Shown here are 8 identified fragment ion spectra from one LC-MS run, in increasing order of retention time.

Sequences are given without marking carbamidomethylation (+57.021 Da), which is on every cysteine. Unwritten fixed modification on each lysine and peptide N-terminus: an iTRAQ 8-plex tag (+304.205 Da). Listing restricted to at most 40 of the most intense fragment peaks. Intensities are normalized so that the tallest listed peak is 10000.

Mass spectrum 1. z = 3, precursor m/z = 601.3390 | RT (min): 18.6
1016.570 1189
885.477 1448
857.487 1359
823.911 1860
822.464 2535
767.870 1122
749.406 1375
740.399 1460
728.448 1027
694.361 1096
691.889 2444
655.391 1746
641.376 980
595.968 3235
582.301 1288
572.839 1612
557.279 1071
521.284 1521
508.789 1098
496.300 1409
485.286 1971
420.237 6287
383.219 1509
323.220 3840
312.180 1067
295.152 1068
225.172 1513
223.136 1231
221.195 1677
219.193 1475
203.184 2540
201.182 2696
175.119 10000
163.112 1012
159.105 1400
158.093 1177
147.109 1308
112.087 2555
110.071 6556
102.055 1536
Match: DTHKSEIAHR
ID confidence: 99%
Competing matches: none in contention
Formula: C63[13C]14H128N24[15N]2O23
Intensity explained: 49%
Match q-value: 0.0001
Peak annotations:
y1+ 175.119
y2+ 312.180
y3+ 383.219
y4+ 496.300
y7++ 572.839
y8++ 641.376
y9++ 691.889
b1+ 420.237
b2+ 521.284
y1-NH3+ 158.093
y2-NH3+ 295.152
y6-H2O+ 694.361
imm(E) 102.055
imm(H) 110.071
imm(R-NH3) 112.087

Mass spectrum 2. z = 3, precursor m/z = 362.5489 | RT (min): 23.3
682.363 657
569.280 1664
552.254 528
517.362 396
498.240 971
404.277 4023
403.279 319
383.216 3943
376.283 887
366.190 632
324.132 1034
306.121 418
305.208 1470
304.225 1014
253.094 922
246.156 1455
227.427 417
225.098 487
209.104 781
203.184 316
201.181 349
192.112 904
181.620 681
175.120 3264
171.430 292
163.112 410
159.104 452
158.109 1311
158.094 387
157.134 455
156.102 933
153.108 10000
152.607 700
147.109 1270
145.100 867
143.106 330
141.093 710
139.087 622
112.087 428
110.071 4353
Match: VLADHAR
ID confidence: 99%
Competing matches: none in contention
Formula: C40[13C]7H80N15[15N]O13
Intensity explained: 54%
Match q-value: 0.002
Peak annotations:
y1+ 175.120
y2+ 246.156
y3+ 383.216
y3++ 192.112
y4+ 498.240
y5+ 569.280
y6+ 682.363
b1+ 404.277
b2+ 517.362
y1-NH3+ 158.094
y3-NH3+ 366.190
y5-NH3+ 552.254
a1+ 376.283
internal HA 209.104
internal DH-CO 225.098
internal DH 253.094
internal ADH 324.132
imm(H) 110.071
imm(R-NH3) 112.087

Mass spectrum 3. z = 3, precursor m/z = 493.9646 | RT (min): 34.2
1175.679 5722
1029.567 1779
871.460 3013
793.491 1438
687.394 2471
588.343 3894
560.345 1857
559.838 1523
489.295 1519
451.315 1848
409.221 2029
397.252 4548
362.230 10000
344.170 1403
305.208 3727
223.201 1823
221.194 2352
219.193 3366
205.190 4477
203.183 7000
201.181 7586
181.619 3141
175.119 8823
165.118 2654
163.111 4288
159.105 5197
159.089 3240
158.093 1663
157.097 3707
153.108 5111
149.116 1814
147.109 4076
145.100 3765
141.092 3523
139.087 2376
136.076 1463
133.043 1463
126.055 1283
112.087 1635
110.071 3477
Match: GPLDKWR
ID confidence: 95%
Competing matches: none in contention
Formula: C54[13C]14H110N18[15N]2O16
Intensity explained: 28%
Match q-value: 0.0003
Peak annotations:
y1+ 175.119
y3+ 793.491
y3++ 397.252
y6++ 559.838
b1+ 362.230
b4+ 687.394
b5++ 560.345
y1-NH3+ 158.093
y2-NH3+ 344.170
imm(R-NH3) 112.087
imm(W) 159.089

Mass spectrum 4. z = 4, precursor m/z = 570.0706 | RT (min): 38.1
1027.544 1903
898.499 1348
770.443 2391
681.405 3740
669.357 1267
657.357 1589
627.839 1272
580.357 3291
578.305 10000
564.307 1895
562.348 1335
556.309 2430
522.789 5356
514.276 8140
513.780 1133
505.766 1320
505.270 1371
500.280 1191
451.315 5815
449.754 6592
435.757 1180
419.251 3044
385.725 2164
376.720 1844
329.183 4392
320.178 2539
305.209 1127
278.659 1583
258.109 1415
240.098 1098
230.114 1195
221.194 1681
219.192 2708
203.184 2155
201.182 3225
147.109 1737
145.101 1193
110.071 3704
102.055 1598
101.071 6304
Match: NHTLQEQVTQLTEK
ID confidence: 99%
Competing matches: none in contention
Formula: C84[13C]14H165N27[15N]2O32
Intensity explained: 79%
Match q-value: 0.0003
Peak annotations:
y1+ 451.315
y2+ 580.357
y3+ 681.405
b1+ 419.251
b2+ 556.309
b2++ 278.659
b3+ 657.357
b3++ 329.183
b4+ 770.443
b4++ 385.725
b5+ 898.499
b5++ 449.754
b6+ 1027.544
b6++ 514.276
b7++ 578.305
b8++ 627.839
y2-H2O+ 562.348
b3-H2O++ 320.178
b4-H2O++ 376.720
b6-H2O++ 505.270
b6-NH3++ 505.766
b9-H2O++ 669.357
internal TQ 230.114
internal QE-H2O 240.098
internal QE 258.109
imm(Q) 101.071
imm(E) 102.055
imm(H) 110.071
whole tag 305.209

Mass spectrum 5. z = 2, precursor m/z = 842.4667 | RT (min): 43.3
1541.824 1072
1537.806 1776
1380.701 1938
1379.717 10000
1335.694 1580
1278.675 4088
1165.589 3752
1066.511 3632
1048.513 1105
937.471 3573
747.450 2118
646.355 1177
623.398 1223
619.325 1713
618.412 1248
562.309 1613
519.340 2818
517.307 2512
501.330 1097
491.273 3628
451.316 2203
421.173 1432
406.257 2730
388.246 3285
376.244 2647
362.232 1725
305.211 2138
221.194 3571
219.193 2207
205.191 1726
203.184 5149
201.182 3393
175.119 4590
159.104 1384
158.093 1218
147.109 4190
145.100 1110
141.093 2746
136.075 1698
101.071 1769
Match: TLVEYQELTGAR
ID confidence: 99%
Competing matches: none in contention
Formula: C67[13C]7H122N19[15N]O24
Intensity explained: 42%
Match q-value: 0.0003
Peak annotations:
y1+ 175.119
y5+ 517.307
y6+ 646.355
y8+ 937.471
y9+ 1066.511
y10+ 1165.589
y11+ 1278.675
b1+ 406.257
b2+ 519.340
b3+ 618.412
b4+ 747.450
y1-NH3+ 158.093
y9-H2O+ 1048.513
b2-H2O+ 501.330
internal EYQ 421.173
imm(Q) 101.071
imm(Y) 136.075
whole tag 305.211

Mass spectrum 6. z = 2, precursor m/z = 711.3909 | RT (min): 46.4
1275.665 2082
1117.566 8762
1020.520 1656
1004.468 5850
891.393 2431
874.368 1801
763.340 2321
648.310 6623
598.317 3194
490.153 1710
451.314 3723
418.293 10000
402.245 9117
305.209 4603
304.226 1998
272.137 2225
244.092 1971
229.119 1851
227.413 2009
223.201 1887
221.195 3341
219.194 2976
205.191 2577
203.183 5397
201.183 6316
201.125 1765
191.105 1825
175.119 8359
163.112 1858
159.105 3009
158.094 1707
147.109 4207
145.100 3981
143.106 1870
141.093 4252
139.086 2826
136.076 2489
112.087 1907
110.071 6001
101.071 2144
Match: LLQDMDINR
ID confidence: 99%
Competing matches: none in contention
Formula: C53[13C]7H104N17[15N]O19S
Intensity explained: 43%
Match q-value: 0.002
Peak annotations:
y1+ 175.119
y3+ 402.245
y5+ 648.310
y6+ 763.340
y7+ 891.393
y8+ 1004.468
b1+ 418.293
b6+ 1020.520
y1-NH3+ 158.094
y2-NH3+ 272.137
y7-NH3+ 874.368
internal QDMD 490.153
imm(Q) 101.071
imm(R-NH3) 112.087
whole tag 305.209

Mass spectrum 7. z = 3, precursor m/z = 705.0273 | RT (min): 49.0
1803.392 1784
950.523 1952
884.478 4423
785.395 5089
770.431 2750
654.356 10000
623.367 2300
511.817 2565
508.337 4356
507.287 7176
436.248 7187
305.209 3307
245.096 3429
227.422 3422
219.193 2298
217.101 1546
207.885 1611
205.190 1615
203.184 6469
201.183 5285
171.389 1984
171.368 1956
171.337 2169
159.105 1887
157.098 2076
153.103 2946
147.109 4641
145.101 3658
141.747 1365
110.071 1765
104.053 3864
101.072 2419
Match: MAFMVQSPM[+15.9949]FDGK
ID confidence: 99%
Competing matches: none in contention
Formula: C80[13C]14H149N21[15N]2O25S3
Intensity explained: 51%
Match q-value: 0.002
Peak annotations:
y2+ 508.337
y3+ 623.367
y4+ 770.431
b1+ 436.248
b2+ 507.287
b3+ 654.356
b4+ 785.395
y6-CH4SO+ 950.523
internal PM[+15.9949]-CO 217.101
internal PM[+15.9949] 245.096
imm(Q) 101.072
imm(M) 104.053
whole tag 305.209

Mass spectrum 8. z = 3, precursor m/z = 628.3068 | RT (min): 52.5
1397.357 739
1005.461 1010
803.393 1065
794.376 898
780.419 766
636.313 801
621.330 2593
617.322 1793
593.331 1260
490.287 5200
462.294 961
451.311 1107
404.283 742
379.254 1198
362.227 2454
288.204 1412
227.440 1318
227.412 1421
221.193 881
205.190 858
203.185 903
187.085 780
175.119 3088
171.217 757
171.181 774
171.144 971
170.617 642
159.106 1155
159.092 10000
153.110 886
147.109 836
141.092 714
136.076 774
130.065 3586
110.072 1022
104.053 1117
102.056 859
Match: GQMWASDWAEELR
ID confidence: 99%
Competing matches: none in contention
Formula: C76[13C]7H123N22[15N]O25S
Intensity explained: 57%
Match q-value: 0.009
Peak annotations:
y1+ 175.119
y2+ 288.204
y5+ 617.322
y6+ 803.393
y8+ 1005.461
b1+ 362.227
b2+ 490.287
b3+ 621.330
a2+ 462.294
a3+ 593.331
imm(E) 102.056
imm(M) 104.053
imm(W) 159.092

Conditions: The sample was taken from Capra hircus. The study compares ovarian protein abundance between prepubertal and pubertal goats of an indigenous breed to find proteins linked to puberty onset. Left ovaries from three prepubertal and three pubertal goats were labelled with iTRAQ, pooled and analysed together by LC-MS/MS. Recorded for this sample: strain: Anhui white goat; material: ovary; itraq mix: prepubertal and pubertal ovaries. The peptides result from digestion with trypsin. MS used: Q Exactive HF.